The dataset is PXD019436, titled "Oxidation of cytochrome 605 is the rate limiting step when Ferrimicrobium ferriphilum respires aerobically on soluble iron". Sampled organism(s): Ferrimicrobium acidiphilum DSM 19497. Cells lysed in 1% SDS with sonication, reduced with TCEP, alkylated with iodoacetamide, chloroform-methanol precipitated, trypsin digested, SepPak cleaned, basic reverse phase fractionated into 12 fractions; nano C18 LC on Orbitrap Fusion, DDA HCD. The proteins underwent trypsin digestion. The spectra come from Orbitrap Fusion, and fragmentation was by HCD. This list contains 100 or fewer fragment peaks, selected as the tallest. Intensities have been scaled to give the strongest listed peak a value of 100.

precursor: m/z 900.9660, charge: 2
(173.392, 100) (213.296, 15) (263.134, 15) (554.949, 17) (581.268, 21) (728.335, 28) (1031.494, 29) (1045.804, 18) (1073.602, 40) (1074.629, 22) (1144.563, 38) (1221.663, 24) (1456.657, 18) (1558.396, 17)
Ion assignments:
  1073.602 y11+
  581.268 b6+
  728.335 b7+
Possible peptides: {"GVDTAHFGLGSIGTDVVR": "60%"}